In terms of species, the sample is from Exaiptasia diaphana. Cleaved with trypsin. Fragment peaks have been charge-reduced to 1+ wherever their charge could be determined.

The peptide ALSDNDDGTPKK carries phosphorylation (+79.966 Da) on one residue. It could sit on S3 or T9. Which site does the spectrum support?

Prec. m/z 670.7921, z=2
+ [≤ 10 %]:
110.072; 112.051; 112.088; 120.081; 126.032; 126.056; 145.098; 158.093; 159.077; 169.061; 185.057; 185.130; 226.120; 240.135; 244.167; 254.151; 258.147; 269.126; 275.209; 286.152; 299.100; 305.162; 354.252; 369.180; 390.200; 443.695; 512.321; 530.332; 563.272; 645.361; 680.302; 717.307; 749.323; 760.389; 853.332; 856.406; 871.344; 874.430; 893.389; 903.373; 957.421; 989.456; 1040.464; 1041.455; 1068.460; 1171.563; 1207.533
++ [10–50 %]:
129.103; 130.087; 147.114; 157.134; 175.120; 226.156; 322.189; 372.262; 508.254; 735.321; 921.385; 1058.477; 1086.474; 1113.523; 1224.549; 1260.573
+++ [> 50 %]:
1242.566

Ion evidence (y5 at 530.332, y6 at 645.361 and y8 at 874.430) fits S3, not T9. The modification lies on S3, hence ALS(+79.97)DNDDGTPKK.

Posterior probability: 99%
Ions assigned:
- 129.103: y1-H2O
- 130.087: y1-NH3
- 147.114: y1
- 157.134: a2
- 185.130: b2
- 254.151: b3-H3PO4
- 275.209: y2
- 354.252: y3-H2O
- 369.180: b4-H3PO4
- 372.262: y3
- 512.321: y5-H2O
- 530.332: y5
- 645.361: y6
- 760.389: y7
- 871.344: b9-H3PO4
- 874.430: y8
- 989.456: y9
- 1058.477: y10-H3PO4
- 1171.563: y11-H3PO4